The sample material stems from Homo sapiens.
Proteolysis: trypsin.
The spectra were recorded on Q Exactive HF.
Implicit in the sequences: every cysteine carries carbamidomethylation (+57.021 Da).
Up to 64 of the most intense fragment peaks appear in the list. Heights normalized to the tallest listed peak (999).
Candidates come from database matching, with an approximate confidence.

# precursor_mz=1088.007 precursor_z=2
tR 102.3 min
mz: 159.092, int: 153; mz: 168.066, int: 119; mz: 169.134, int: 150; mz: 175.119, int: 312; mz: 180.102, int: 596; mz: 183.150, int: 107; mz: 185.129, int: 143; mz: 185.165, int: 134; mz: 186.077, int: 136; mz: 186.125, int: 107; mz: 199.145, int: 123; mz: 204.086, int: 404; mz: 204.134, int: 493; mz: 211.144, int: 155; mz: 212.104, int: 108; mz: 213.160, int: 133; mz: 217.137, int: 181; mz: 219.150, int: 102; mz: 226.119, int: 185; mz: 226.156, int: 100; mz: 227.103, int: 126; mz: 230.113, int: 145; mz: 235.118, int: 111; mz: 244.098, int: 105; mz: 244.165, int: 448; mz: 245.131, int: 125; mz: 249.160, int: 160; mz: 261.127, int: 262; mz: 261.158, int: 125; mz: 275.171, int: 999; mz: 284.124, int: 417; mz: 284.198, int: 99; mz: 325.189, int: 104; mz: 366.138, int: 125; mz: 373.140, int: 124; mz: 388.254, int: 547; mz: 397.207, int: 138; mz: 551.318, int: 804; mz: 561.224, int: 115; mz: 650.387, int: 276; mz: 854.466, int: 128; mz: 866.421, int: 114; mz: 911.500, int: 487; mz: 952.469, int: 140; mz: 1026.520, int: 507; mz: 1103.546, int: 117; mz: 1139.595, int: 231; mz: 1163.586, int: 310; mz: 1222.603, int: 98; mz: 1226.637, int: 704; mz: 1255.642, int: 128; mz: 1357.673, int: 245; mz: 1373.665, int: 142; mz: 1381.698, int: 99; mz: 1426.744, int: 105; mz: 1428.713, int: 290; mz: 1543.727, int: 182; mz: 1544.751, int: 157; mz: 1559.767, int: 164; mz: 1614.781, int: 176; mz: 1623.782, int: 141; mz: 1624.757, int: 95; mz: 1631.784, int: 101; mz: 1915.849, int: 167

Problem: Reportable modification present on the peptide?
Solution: Yes (oxidation on M2).

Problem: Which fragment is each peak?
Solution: y2 at 204.134, y3 at 275.171, y4 at 388.254, y5 at 551.318, y6 at 650.387, y8 at 854.466, y9 at 911.500, y10 at 1026.520, y11 at 1139.595, y12 at 1226.637, y13 at 1357.673, y14 at 1428.713, y15 at 1543.727, y16 at 1614.781, b2 at 261.127, b5 at 561.224, y2-H2O at 186.125, int IA at 185.129

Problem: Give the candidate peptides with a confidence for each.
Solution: IM[Oxidation]NGEADAMSLDGGFVYIAGK
ID confidence: almost certain